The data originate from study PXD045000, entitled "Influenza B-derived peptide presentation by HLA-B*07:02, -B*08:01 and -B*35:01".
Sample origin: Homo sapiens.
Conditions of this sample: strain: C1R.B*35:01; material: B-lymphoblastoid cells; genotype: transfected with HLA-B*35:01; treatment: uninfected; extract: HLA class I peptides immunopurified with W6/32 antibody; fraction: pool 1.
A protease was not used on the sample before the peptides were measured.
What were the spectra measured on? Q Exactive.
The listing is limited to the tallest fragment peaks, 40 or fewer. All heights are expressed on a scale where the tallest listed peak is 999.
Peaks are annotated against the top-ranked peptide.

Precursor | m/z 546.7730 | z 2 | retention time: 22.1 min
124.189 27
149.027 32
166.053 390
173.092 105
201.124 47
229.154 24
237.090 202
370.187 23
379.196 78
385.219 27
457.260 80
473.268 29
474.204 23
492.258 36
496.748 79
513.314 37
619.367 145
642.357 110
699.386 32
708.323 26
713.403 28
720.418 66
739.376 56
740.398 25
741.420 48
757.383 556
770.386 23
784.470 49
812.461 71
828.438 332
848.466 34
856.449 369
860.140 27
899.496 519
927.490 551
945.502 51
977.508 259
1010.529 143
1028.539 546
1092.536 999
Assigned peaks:
* 166.05 = y1
* 173.09 = y2-CH4SO
* 201.12 = a2
* 237.09 = y2
* 370.19 = b6-H2O++
* 379.20 = b6++
* 385.22 = b3
* 513.31 = b4
* 642.36 = b5
* 708.32 = y6
* 739.38 = b6-H2O
* 757.38 = b6
* 856.45 = b7
* 899.50 = a8
* 927.49 = b8
* 977.51 = y8
* 1092.54 = parent
Best hit: DLRKEDVAM(+15.99)
Chance of being right: 0.99
Modifications: oxidation on M9
Elemental formula: C44H77N13O17S
Error: +3.1 ppm
Matched intensity: 69%
Bond coverage: 7 of 8
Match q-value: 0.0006
Protein: Methyl-CpG-binding domain protein 4 (MBD4, O95243)
Location: 33-41
Species: Homo sapiens
Stretches of unproven order: L2-R3